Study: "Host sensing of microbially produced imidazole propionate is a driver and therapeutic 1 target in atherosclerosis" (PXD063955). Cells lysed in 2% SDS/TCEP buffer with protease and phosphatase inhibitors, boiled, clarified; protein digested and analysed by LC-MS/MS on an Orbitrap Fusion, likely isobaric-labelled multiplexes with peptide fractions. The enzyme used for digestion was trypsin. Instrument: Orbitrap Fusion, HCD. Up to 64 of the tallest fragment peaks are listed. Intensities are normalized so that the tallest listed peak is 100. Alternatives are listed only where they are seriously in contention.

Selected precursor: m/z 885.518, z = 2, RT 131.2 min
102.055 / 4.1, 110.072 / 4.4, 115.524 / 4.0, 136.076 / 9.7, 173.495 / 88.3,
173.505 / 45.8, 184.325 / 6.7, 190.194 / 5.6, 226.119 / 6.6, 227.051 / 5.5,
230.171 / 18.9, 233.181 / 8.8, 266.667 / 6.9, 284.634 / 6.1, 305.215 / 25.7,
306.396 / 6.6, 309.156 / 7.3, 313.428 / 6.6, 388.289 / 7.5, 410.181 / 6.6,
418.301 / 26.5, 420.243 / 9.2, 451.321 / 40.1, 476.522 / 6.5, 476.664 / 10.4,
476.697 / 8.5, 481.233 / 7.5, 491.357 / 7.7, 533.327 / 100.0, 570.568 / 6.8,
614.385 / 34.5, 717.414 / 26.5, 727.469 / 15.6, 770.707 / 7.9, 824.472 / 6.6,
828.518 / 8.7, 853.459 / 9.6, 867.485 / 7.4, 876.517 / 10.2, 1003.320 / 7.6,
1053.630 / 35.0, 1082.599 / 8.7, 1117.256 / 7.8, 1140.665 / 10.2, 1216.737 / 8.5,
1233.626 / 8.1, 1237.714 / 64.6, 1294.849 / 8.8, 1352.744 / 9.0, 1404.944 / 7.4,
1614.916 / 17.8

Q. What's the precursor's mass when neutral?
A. That works out to 1769.021 Da: (m/z − 1.00728) × 2.

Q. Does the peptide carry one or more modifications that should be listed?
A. Yes. Modification list: a TMTpro tag on the N-terminus and a TMTpro tag on K10.

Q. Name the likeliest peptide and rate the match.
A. (tmtpro)-LDPSPQTIYK(tmtpro) 99%

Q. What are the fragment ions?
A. 136.076: Y immonium, 226.119: internal-PQ, 305.215: intact tag, 418.301: b_1, 451.321: y_1, 533.327: b_2, 614.385: y_2, 717.414: b_4, 727.469: y_3, 828.518: y_4, 876.517: precursor-H2O(2+), 1053.630: y_6, 1140.665: y_7, 1237.714: y_8, 1352.744: y_9

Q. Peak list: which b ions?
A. b1, b2 and b4.

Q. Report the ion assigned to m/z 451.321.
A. The m/z 451.321 peak is y_1, meaning the last residue (K), charge 1+.